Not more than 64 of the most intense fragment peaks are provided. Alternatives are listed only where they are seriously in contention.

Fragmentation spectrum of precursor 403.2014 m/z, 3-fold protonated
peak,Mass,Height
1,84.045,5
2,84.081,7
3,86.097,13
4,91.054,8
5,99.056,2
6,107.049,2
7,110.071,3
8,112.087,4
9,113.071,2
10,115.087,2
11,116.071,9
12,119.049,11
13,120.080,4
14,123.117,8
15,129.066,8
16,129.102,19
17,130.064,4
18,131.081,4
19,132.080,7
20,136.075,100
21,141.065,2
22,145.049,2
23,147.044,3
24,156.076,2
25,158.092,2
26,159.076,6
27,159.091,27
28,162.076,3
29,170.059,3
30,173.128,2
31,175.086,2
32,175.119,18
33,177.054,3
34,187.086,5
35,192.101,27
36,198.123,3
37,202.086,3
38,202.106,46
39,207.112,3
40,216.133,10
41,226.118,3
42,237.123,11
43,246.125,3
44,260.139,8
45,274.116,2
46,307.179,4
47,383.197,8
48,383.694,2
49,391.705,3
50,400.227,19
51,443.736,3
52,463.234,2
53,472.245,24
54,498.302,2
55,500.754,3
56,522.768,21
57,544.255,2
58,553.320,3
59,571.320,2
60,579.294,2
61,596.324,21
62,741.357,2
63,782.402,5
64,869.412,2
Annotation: y1 175.119 | y3 400.227 | y5++ 307.179 | y7++ 443.736 | y8++ 472.245 | y9++ 522.768 | y1-NH3 158.092 | y5-NH3 596.324 | y6-NH3 782.402 | y6-NH3++ 391.705 | a2 237.123 | int TG-CO 131.081 | int TG-H2O 141.065 | int TG 159.076 | int PQ-CO 198.123 | int PQ 226.118 | int SW-CO 246.125 | int SW 274.116 | immonium Q-NH3 84.045 | immonium R-NH3 112.087 | immonium Y 136.075 | immonium W 159.091
Peptide: YTGSWGRPQR, secure
Modifications: none | Formula: C53H78N18O15 | Calculated monoisotopic mass: 1206.5894 Da | Precursor mass error: -5.8 ppm | Share of listed intensity explained: 53% | Cleavages seen: 6 of 9 | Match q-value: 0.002 | Residues the ladder does not order: S4-W5, G6-R7, P8-Q9

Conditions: Material from Aspergillus niger was analysed. Protein cleavage by trypsin. Instrument | Q Exactive.